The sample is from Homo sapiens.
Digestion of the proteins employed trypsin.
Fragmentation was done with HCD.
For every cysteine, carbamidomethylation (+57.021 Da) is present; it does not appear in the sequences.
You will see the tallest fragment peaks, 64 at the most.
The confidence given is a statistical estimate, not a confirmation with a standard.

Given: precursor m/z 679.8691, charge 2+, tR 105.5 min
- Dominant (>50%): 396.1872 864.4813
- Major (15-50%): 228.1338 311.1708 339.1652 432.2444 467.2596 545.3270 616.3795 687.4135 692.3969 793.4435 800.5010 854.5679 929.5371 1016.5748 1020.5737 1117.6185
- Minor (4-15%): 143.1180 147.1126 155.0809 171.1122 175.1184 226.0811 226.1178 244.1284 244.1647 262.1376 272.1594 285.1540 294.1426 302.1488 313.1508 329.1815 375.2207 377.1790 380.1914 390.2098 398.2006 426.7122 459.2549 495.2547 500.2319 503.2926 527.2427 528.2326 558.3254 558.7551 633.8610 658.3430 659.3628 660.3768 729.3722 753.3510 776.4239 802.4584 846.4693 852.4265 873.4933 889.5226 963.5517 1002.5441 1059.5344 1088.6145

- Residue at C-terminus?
  Lysine, K.

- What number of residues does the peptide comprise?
  13 residues in total.

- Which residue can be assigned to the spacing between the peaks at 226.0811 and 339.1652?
  The difference is 113.0841, which corresponds to leucine or isoleucine (L/I), residue mass 113.0841.

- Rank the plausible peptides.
  (pyro)-QNIGVATFIGLDK - 0.99

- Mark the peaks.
  147.1126 -> y1, 262.1376 -> y2, 375.2207 -> y3, 432.2444 -> y4, 545.3270 -> y5, 692.3969 -> y6, 793.4435 -> y7, 864.4813 -> y8, 963.5517 -> y9, 1020.5737 -> y10, 226.0811 -> b2, 339.1652 -> b3, 396.1872 -> b4, 495.2547 -> b5, 244.1284 -> y2-H2O, 776.4239 -> y7-NH3, 846.4693 -> y8-H2O, 558.3254 -> y11-H2O++, 311.1708 -> a3, 467.2596 -> a5, 143.1180 -> int(IG-CO), 171.1122 -> int(IG), 228.1338 -> int(NI), 272.1594 -> int(VAT), 285.1540 -> int(NIG), 329.1815 -> int(GVAT)